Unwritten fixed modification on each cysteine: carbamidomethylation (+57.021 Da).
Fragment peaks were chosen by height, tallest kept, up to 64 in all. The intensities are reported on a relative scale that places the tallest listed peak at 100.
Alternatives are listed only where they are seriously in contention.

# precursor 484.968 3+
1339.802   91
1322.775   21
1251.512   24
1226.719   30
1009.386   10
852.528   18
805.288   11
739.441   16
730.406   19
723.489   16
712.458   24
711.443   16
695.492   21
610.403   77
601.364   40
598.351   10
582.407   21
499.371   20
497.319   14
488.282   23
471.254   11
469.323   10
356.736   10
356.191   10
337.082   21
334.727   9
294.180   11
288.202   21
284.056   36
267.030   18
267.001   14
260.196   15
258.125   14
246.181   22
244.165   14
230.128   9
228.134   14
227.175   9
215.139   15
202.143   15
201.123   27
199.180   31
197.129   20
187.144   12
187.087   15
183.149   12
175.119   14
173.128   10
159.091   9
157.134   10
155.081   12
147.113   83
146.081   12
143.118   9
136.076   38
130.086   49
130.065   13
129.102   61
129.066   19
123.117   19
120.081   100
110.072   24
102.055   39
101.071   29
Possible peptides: {"ILRVQLELNQVK": "99%"}
Molecular formula: C65H117N19O18 | Monoisotopic mass: 1451.8824 Da | Matched intensity: 49% | Bond coverage: 8 of 11 | Residues the ladder does not order: R3-Q5, N9-Q10
Annotation:
  101.071 immonium Q
  102.055 immonium E
  129.102 y1-H2O
  130.086 y1-NH3
  147.113 y1
  199.180 a2
  227.175 b2
  246.181 y2
  356.191 internal LNQ
  471.254 y4-NH3
  488.282 y4
  497.319 internal LRVQ
  582.407 a5
  601.364 y5
  610.403 b5
  695.492 a6
  723.489 b6
  730.406 y6
  852.528 b7
  1226.719 y10
  1322.775 y11-NH3
  1339.802 y11

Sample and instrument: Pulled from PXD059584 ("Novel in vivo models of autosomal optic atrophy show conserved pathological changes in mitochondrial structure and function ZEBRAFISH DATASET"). Organism(s): Danio rerio. The sample: material: larval heads. The proteins had been digested by trypsin. Mass spectrometer used: Q Exactive. The software merged each recognised isotope cluster into one peak at charge 1.